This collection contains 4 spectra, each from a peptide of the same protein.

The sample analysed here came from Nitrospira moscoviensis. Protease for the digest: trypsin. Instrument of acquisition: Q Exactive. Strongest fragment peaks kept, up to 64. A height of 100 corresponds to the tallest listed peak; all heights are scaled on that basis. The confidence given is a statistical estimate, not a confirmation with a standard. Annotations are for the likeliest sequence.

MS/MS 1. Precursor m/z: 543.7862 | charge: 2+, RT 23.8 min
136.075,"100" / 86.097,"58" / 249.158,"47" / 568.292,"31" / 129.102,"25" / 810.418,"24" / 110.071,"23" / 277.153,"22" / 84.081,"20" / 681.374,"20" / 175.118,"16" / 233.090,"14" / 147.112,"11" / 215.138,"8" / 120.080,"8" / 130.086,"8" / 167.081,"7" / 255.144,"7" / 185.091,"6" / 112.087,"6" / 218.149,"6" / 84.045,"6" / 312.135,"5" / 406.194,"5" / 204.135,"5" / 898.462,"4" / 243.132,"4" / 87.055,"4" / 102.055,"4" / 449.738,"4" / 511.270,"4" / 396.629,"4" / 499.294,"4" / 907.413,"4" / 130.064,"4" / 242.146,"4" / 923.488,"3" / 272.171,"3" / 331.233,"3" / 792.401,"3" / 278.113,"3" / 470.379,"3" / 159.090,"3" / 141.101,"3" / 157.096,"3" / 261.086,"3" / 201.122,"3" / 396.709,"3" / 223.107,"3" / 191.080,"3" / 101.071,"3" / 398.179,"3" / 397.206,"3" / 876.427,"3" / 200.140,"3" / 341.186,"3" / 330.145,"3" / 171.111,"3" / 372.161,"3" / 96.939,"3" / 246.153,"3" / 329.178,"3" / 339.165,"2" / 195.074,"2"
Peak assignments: y1 = 175.118, y2 = 246.153, y5 = 511.270, y6 = 568.292, y7 = 681.374, y7(2+) = 341.186, y8 = 810.418, y9 = 923.488, b2 = 277.153, b3 = 406.194, y8-18 = 792.401, y8-18(2+) = 396.709, a2 = 249.158, internal LG = 171.111, internal LE-28 = 215.138, internal LE = 243.132, E-18 immonium = 84.045, L/I immonium = 86.097, E immonium = 102.055, H immonium = 110.071, R-17 immonium = 112.087, Y immonium = 136.075
Candidates:
1) YLELGGAHAR [0.99]

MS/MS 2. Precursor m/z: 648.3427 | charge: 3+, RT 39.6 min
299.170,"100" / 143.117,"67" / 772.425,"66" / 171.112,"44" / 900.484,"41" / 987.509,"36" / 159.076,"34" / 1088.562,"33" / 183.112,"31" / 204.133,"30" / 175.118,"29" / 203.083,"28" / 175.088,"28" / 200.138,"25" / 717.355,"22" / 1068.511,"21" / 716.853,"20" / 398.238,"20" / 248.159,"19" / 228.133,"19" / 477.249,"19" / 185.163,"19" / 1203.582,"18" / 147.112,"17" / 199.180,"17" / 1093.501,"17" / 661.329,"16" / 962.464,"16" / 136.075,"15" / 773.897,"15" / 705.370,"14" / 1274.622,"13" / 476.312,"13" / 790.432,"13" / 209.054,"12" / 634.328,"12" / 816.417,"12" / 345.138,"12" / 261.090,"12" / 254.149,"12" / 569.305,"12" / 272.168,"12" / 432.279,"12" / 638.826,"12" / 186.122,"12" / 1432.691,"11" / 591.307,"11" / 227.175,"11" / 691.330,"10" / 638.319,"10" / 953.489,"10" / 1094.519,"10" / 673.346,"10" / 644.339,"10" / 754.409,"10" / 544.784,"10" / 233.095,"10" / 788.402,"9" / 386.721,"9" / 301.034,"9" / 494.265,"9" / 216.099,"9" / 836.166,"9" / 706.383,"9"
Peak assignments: y1 = 147.112, y2 = 204.133, y7 = 772.425, y7(2+) = 386.721, y9 = 900.484, y10 = 987.509, y10(2+) = 494.265, y11 = 1088.562, y11(2+) = 544.784, y12 = 1203.582, y13 = 1274.622, y15 = 1432.691, y15(2+) = 716.853, b2 = 171.112, b3 = 299.170, b4 = 398.238, y2-18 = 186.122, y7-18 = 754.409, a2 = 143.117, internal SA = 159.076, internal VQ-28 = 200.138, internal VQ = 228.133, internal SAAD = 345.138, y15(2+) 13C = 717.355
Candidates:
1) AVQVISAADTSGAPVRTDGK [0.99]

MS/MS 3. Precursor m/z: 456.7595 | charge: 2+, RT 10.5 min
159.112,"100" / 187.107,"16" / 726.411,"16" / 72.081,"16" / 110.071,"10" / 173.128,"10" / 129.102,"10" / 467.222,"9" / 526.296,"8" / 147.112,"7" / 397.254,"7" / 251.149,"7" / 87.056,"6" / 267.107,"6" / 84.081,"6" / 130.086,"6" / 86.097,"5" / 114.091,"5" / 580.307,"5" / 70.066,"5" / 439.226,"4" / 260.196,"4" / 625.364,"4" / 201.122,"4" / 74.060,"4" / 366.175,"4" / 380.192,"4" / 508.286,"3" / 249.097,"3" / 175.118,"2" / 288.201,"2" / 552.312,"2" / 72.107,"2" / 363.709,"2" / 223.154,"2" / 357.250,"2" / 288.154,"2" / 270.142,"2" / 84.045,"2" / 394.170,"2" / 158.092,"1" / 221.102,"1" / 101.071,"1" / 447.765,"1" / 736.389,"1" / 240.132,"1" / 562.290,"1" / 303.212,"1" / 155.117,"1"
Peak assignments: y1 = 147.112, y2 = 260.196, y3 = 397.254, y4 = 526.296, y5 = 625.364, y6 = 726.411, y6(2+) = 363.709, b2 = 187.107, b3 = 288.154, y1-18 = 129.102, y1-17 = 130.086, y4-18 = 508.286, b3-18 = 270.142, a2 = 159.112, internal VT-28 = 173.128, internal VT = 201.122, internal HL-28 = 223.154, internal EH-18 = 249.097, internal HL = 251.149, internal EH = 267.107, internal VEH = 366.175, internal EHL = 380.192, internal TVEH = 467.222, V immonium = 72.081, T immonium = 74.060, E-18 immonium = 84.045, K-17 immonium = 84.081, L/I immonium = 86.097, H immonium = 110.071
Candidates:
1) SVTVEHLK [0.99]

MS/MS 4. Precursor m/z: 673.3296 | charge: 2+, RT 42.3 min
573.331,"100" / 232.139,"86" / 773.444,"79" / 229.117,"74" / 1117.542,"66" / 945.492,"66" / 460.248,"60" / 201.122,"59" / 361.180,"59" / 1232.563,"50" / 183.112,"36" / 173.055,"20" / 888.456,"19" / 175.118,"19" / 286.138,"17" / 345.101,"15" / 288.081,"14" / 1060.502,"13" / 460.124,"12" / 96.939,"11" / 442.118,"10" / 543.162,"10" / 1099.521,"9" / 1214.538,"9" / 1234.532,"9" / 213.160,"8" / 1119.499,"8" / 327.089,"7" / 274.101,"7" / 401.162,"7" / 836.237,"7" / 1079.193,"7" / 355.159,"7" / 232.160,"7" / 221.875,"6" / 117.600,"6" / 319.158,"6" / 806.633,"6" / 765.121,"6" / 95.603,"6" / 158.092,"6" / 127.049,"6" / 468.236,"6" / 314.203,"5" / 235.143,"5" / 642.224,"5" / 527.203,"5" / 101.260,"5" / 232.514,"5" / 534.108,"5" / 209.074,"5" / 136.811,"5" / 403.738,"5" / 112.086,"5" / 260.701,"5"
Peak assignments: y1 = 175.118, y2 = 232.139, y3 = 361.180, y4 = 460.248, y5 = 573.331, y7 = 773.444, y9 = 945.492, y11 = 1117.542, y12 = 1232.563, b2 = 229.117, b3 = 286.138, b4 = 401.162, y1-17 = 158.092, y11-18 = 1099.521, a2 = 201.122, internal DG = 173.055, internal VL = 213.160, internal GDT = 274.101, internal DGD = 288.081, internal TVL = 314.203, internal DGDG = 345.101, R-17 immonium = 112.086
Candidates:
1) IDGDGDTVLVEGR [0.99]

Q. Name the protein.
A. Peptidase C14 caspase domain-containing protein (NITMOv2_3180, A0A0K2GFF4).

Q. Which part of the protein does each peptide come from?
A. SVTVEHLK (146-153), AVQVISAADTSGAPVRTDGK (199-218), IDGDGDTVLVEGR (269-281), YLELGGAHAR (432-441).

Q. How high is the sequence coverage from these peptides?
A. 11% of the sequence (51 out of 457 residues).